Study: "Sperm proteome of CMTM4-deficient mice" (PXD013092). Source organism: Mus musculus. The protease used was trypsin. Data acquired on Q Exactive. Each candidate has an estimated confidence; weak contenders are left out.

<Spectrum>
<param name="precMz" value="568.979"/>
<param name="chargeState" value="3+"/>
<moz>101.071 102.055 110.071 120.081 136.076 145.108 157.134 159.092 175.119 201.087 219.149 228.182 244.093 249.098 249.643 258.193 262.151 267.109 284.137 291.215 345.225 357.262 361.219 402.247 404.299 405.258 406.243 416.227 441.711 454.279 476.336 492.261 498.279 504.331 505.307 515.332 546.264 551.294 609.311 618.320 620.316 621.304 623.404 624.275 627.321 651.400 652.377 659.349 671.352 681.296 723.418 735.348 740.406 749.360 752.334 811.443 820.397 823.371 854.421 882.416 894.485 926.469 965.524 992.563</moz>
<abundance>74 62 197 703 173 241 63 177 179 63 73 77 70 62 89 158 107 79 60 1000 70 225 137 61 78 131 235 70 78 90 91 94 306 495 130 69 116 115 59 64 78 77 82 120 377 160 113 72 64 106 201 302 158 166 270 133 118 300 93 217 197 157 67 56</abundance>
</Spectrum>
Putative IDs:
1. [iTRAQ4plex]-LVFFQDAIEHVSR: 0.99
PTMs: an iTRAQ 4-plex tag on the N-terminus; Chemical formula: C76[13C]3H121N20[15N]O21; Calculated mass: 1703.9117 Da; Matched intensity: 44%; Backbone bonds with an ion: 12 of 12; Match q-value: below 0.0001; Species: Mus musculus; Precursor neutral mass: 1703.915 Da; Order not shown by the fragments: none
Fragment matches: {"immonium Q": 101.071, "immonium E": 102.055, "immonium H": 110.071, "immonium F": 120.081, "tag ion": 145.108, "y1": 175.119, "y4²⁺": 249.643, "b1": 258.193, "y2": 262.151, "b2": 357.262, "y3": 361.219, "a3": 476.336, "y4": 498.279, "b3": 504.331, "y5-H2O": 609.311, "a4": 623.404, "y5": 627.321, "b4": 651.400, "y6": 740.406, "y7": 811.443, "b6": 894.485, "y8": 926.469, "b7": 965.524}